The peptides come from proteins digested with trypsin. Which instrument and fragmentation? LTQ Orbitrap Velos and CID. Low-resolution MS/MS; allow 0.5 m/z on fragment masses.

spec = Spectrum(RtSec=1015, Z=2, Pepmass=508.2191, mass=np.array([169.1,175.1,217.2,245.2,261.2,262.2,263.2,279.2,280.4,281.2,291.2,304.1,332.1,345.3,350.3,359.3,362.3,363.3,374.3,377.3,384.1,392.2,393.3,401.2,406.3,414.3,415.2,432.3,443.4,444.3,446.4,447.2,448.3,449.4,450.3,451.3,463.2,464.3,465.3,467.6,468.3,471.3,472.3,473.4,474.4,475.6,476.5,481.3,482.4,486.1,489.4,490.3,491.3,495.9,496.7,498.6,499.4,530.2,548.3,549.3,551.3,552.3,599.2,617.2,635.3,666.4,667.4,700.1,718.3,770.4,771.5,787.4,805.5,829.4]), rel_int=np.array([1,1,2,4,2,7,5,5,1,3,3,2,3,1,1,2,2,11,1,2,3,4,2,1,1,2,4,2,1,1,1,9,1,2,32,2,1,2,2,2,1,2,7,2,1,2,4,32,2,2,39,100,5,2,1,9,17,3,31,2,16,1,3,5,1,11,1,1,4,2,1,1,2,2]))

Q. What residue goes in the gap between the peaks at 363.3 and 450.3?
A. The residue matching the gap of 87.0 is serine (S), residue mass 87.0.

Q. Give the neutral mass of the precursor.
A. 1014.424 Da, the result of (m/z minus 1.00728) times 2.

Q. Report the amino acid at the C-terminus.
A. Arginine, i.e. R.

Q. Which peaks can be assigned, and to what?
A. [(262.2, "y2 +SR"), (363.3, "y3 +T"), (450.3, "y4 +S"), (551.3, "y5 +T"), (666.4, "y6 +D"), (415.2, "y7^2 +Y"), (465.3, "b4"), (245.2, "y2-NH3"), (332.1, "b3-H2O"), (447.2, "b4-H2O"), (548.3, "b5-H2O"), (499.4, "precursor-H2O^2"), (448.3, "b4-H2O 13C"), (451.3, "y4 13C"), (549.3, "b5-H2O 13C"), (552.3, "y5 13C"), (667.4, "y6 13C")]

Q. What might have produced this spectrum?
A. EGYDTSTSR (99%)